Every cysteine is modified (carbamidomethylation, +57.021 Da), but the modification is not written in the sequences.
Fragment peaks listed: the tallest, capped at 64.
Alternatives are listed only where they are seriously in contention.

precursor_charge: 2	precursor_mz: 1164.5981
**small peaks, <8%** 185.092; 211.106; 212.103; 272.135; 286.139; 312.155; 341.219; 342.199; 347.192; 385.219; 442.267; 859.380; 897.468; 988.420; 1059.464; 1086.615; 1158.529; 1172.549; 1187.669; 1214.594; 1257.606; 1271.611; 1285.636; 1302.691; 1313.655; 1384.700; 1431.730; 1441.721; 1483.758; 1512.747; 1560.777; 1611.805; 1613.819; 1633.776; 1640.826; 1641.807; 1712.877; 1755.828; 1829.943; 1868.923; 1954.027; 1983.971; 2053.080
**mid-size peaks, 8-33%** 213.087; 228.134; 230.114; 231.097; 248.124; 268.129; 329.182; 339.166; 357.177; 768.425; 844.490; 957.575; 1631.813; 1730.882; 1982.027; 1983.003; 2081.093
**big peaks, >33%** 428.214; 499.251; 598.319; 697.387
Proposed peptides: {"(+42.01)-AATAAAVVAEEDTELRDLLVQT": 0.99}
Calculated mass: 2327.1856 Da
Precursor mass error: -1.7 ppm
Explained intensity: 83%
Protein: Centrosomal protein 43 (CEP43, O95684)
Position in protein: 2-23
Neutral mass: 2327.182 Da
Order not fixed by the main ion series: A1-A2, Q21-T22
Peak assignments: 185.092 -> b2, 228.134 -> int(VQ), 230.114 -> y2-H2O, 231.097 -> y2-NH3, 248.124 -> y2, 268.129 -> b3-H2O, 272.135 -> int(RD), 286.139 -> b3, 329.182 -> y3-H2O, 339.166 -> b4-H2O, 341.219 -> int(LVQ), 342.199 -> int(DLL), 347.192 -> y3, 357.177 -> b4, 385.219 -> int(LRD), 428.214 -> b5, 442.267 -> y4-H2O, 499.251 -> b6, 598.319 -> b7, 697.387 -> b8, 768.425 -> b9, 844.490 -> y7, 897.468 -> b10, 957.575 -> y8, 1086.615 -> y9, 1187.669 -> y10, 1302.691 -> y11, 1431.730 -> y12, 1560.777 -> y13, 1631.813 -> y14, 1640.826 -> b16, 1712.877 -> y15-H2O, 1730.882 -> y15, 1755.828 -> b17, 1829.943 -> y16, 1868.923 -> b18, 1954.027 -> y18-H2O, 2053.080 -> a20, 2081.093 -> b20

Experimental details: The sample was sourced from Homo sapiens. Peptide fragmentation: HCD.